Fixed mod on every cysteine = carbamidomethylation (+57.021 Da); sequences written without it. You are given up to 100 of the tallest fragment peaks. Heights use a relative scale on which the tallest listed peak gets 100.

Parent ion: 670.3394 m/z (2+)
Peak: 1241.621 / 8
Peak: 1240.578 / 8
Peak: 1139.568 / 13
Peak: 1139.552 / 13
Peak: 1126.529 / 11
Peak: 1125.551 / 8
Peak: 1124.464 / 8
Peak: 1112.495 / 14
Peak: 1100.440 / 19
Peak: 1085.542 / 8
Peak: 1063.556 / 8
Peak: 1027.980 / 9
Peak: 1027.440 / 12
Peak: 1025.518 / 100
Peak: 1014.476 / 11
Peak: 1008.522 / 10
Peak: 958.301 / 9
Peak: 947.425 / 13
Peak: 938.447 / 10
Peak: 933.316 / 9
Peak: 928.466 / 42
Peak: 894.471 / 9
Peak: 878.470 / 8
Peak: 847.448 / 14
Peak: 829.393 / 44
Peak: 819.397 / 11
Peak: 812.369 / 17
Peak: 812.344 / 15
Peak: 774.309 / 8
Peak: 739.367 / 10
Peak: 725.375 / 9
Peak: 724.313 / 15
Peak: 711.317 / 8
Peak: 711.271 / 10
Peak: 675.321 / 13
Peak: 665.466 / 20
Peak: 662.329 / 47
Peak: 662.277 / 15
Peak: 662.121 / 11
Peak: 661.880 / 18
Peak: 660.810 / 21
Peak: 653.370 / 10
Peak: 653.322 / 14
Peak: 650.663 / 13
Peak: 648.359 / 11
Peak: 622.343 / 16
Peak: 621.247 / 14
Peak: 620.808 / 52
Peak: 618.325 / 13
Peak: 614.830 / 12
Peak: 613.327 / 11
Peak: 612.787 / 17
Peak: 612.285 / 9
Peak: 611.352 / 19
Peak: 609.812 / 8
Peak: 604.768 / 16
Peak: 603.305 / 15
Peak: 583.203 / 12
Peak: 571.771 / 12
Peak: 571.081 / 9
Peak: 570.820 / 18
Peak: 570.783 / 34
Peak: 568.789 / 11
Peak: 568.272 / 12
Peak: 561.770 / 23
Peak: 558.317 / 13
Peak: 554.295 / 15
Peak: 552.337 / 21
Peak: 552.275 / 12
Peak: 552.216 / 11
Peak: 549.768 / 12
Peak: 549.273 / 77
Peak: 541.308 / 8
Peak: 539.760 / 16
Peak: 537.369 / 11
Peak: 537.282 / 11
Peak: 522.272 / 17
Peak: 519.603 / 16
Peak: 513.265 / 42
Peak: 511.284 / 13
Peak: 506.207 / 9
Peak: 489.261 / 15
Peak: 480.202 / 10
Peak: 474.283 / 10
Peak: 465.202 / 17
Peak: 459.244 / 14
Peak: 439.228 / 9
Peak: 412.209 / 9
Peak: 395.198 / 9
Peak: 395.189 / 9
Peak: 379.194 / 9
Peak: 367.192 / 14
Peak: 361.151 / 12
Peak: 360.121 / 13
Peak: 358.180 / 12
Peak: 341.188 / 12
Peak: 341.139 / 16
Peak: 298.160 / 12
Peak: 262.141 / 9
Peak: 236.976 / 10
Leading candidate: VTNPVQCSLHGK (0.99)
Modifications: only the fixed ones
Chemical formula: C56H94N18O18S
Precursor error: -5.3 ppm
Matched intensity: 26%
Backbone bonds with an ion: 8 of 11
Source protein: Unconventional myosin-Id (MYO1D, O94832)
Species: Homo sapiens
Specificity: one end was not made by the enzyme
Order not fixed by the main ion series: Q6-C7, S8-L9, G11-K12
Peak annotations:
341.188,y3 +HGK
541.308,y5 +SL
829.393,y7 +QC
928.466,y8 +V
1025.518,y9 +P
513.265,y9^2+
1139.568,y10 +N
620.808,y11^2+ +T
511.284,b5
568.789,b10^2+
812.369,y7-17
561.770,y10-17^2+
612.285,y11-17^2+
395.189,b4-17
361.151,int. CSL
439.228,int. NPVQ

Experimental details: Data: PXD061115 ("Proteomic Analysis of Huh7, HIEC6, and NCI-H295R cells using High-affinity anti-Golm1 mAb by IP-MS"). The sample comes from Homo sapiens. Conditions of this sample: strain: NCI-H295R; treatment: control IgG pull-down; extract: immunoprecipitation. Protease for the digest: trypsin. Source instrument: Bruker Daltonics timsTOF series.